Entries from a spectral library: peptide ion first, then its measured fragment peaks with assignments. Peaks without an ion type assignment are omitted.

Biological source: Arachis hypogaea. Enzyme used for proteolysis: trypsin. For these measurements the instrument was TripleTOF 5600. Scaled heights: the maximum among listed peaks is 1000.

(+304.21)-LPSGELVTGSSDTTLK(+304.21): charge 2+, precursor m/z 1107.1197
```
305.208 <88> whole tag
390.296 <61> a1
418.291 <1000> b1
451.320 <129> y1
564.389 <40> y2
665.456 <34> y3
766.498 <79> y4
788.428 <78> b5
881.518 <42> y5
898.464 <34> y15^2
901.532 <80> b6
1000.578 <67> b7
1055.541 <33> y7
1098.118 <68> p-H2O^2
1112.606 <82> y8
1195.671 <22> y9-H2O
1213.659 <95> y9
1245.661 <30> b10
1312.714 <40> y10
1425.816 <44> y11
1447.777 <43> b12
```
ID confidence: secure, 99%

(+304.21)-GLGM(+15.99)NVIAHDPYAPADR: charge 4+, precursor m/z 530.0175
```
110.071 <506> imm H
136.076 <229> imm Y
141.101 <127> internal AP-CO
158.094 <117> y1-NH3
169.096 <143> internal AP
175.118 <347> y1
181.107 <81> internal AH-CO
186.121 <101> internal NV-CO
209.103 <191> internal AH
214.115 <82> internal NV
233.128 <101> internal PY-CO
253.094 <362> internal HD
261.121 <79> internal PY
273.119 <113> y2-NH3
284.123 <74> internal PAD
305.211 <96> whole tag
324.129 <201> internal AHD
332.161 <102> internal PYA
344.156 <79> y3-NH3
361.182 <85> y3
362.234 <1000> b1
441.209 <181> y4-NH3
447.313 <229> a2
458.232 <547> y4
475.310 <258> b2
532.330 <983> b3
679.369 <143> b4
692.336 <140> y6
729.409 <127> b5-CH4SO
789.386 <654> y7
793.395 <101> y14^2
793.422 <106> b5
828.484 <85> b6-CH4SO
892.474 <96> b6
904.402 <196> y8
1041.470 <73> y9
```
ID confidence: secure, 99%

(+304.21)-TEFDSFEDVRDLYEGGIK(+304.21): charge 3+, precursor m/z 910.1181
```
136.076 <65> imm Y
305.208 <65> whole tag
406.255 <94> b1
451.318 <208> y1
507.316 <51> a2
517.291 <41> b2-H2O
535.295 <109> b2
678.438 <95> y4
682.362 <56> b3
797.401 <238> b4
866.425 <54> b5-H2O
884.414 <51> b5
904.473 <43> p-NH3^3
966.503 <74> y14^2
1031.507 <43> b6
1083.011 <46> b16^2
1275.575 <232> b8
1453.829 <522> y10
1645.750 <60> b11
2728.365 <1000> p
```
ID confidence: secure, 99%

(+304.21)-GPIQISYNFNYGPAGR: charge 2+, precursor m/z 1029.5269
```
175.121 <47> y1
232.143 <41> y2
305.214 <51> whole tag
362.224 <166> b1
400.226 <33> y4
544.374 <66> a3
623.279 <62> y11^2
700.426 <80> b4
813.514 <49> b5
881.448 <48> y8
1021.010 <77> p-NH3^2
1021.527 <60> p-NH3^2+i
1245.547 <162> y11
1358.684 <86> y12
1486.709 <112> y13
2058.064 <1000> p
```
ID confidence: secure, 99%

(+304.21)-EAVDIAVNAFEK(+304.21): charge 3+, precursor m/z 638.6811
```
305.211 <44> whole tag
406.259 <54> a1
434.250 <329> b1
451.321 <234> y1
505.287 <120> b2
562.348 <65> y2-H2O
580.355 <168> y2
604.352 <97> b3
719.382 <1000> b4
727.426 <223> y3
798.479 <61> y4
832.473 <88> b5
903.506 <106> b6
912.518 <97> y5
1187.631 <105> b9
```
ID confidence: secure, 99%